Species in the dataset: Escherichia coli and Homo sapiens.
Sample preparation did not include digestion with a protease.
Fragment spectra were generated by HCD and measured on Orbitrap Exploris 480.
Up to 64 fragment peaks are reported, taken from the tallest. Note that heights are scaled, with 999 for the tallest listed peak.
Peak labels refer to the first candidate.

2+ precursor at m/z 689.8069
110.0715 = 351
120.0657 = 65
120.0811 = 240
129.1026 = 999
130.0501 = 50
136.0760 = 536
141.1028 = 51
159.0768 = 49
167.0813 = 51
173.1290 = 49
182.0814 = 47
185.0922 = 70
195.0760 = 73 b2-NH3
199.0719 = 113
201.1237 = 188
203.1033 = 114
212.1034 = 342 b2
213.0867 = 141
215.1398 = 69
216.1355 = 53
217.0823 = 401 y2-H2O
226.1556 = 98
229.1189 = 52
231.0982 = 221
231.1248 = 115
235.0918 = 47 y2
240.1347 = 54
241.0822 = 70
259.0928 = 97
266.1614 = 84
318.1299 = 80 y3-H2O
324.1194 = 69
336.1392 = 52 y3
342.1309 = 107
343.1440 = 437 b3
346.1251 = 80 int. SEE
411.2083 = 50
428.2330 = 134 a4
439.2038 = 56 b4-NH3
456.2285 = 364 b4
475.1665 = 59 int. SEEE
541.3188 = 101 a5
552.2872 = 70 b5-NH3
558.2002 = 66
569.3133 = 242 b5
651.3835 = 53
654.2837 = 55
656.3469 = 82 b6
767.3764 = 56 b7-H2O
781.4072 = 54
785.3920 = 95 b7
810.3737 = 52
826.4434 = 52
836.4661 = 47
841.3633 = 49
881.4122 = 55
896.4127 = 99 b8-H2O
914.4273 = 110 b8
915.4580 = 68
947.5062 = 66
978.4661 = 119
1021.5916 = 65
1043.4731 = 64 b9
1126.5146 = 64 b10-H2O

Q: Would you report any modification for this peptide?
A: Nope.

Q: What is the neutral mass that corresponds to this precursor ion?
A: Computed: 1377.599 Da. Method: (m/z − 1.00728) × 2.

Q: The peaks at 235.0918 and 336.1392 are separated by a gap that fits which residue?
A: Between the peaks lies a gap of 101.0474, matching threonine (T), for which the residue mass is 101.0477.

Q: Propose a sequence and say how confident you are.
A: PNMLLSEEETES, probability 0.99

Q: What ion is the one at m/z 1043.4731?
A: The peak at m/z 1043.4731 is b9: the first 9 residues (PNMLLSEEE), charge 1+.

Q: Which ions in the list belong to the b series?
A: b2, b3, b4, b5, b6, b7, b8 and b9.